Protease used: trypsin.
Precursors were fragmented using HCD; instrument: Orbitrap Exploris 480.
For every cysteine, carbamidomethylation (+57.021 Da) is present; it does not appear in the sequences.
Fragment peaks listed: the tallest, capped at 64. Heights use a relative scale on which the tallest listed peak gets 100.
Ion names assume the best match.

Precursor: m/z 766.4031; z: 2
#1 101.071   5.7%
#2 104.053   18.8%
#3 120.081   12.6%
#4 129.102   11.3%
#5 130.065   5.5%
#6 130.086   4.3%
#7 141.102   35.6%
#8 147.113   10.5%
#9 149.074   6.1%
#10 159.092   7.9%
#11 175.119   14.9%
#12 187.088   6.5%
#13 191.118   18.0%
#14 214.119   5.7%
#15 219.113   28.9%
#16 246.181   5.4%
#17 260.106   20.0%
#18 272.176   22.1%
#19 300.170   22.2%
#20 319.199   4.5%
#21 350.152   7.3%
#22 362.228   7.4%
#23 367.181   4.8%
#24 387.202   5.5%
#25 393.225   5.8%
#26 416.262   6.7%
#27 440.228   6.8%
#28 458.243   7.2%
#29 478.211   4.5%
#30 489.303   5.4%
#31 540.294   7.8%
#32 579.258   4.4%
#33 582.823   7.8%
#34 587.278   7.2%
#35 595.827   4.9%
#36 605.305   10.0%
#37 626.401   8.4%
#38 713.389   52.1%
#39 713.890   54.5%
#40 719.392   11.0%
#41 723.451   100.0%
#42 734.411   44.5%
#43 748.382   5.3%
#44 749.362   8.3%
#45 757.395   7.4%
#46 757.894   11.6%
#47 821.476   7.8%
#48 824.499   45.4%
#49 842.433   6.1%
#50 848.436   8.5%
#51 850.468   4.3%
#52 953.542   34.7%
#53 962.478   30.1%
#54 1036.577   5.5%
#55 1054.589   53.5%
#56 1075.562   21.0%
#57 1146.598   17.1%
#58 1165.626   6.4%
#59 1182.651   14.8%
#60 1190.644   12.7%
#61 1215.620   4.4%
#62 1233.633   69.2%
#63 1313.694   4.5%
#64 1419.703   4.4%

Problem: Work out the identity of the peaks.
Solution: 175.119 (y1), 416.262 (y3), 626.401 (y5), 723.451 (y6), 362.228 (y6 2+), 824.499 (y7), 953.542 (y8), 1054.589 (y9), 1182.651 (y10), 1313.694 (y11), 219.113 (b2), 350.152 (b3), 478.211 (b4), 579.258 (b5), 1036.577 (y9-H2O), 1165.626 (y10-NH3), 582.823 (y10-H2O 2+), 191.118 (a2), 757.395 (p-H2O 2+), 757.894 (p-NH3 2+), 260.106 (internal MQ), 101.071 (Imm-Q), 104.053 (Imm-M), 120.081 (Imm-F)

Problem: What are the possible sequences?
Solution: AFMQTETPPIQIR
Posterior probability: 0.99
Looks chimeric with: IWSALNETEGLTAK, charge 2, m/z 766.90; its peaks: 147.113 (y1), 300.170 (b2), 319.199 (y3), 387.202 (b3), 458.243 (b4), 489.303 (y5), 719.392 (y7), 848.436 (y8), 962.478 (y9), 1075.562 (y10), 1146.598 (y11), 1233.633 (y12), 1419.703 (y13)